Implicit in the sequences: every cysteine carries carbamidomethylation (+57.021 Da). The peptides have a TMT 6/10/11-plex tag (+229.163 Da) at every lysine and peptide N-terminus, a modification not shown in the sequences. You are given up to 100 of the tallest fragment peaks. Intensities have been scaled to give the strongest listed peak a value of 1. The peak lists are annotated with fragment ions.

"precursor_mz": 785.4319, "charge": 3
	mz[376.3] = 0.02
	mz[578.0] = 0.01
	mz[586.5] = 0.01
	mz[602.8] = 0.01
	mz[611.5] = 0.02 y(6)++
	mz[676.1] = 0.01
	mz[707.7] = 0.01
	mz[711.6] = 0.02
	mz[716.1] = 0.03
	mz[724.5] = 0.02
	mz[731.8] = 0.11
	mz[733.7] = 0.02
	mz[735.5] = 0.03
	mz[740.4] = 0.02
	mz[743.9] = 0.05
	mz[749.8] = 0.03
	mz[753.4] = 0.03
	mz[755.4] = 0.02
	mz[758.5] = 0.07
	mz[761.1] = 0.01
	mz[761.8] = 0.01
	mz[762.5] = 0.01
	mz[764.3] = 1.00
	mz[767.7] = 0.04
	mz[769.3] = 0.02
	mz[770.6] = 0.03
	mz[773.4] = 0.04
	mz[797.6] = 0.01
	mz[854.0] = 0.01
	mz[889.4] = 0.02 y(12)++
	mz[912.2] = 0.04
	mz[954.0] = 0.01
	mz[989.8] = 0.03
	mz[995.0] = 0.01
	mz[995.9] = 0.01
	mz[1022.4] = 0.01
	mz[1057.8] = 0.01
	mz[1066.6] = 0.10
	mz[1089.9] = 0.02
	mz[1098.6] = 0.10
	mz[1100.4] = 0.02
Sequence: AM[+15.9949]EALATAEQACKEK
Certainty: 0.90
Close rivals: none close
Modifications: oxidation on M2; Chemical formula: C91[13C]12H175N22[15N]3O32S2; Calculated mass: 2353.2590 Da; Share of listed intensity explained: 2%; Cleavages seen: 2 of 14; Protein: Ribosome-binding protein 1 (RRBP1, Q9P2E9); Position in protein: 1027-1041; Measured neutral mass: 2353.274 Da; Residues the ladder does not order: A1-E3, A4-E9, Q10-K15

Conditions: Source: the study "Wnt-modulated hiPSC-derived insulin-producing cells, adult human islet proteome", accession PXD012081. Sample origin: Homo sapiens. Conditions of this sample: run type: fraction series; material: hiPSC-derived pancreatic endocrine cells and adult pancreatic islets (mixed in TMT pool); extract: basic pH reversed-phase peptide fraction. Enzyme: trypsin. The fragmentation method was CID, and the measurements were made on Orbitrap Fusion. The fragment scans are low resolution (about ±0.5 m/z).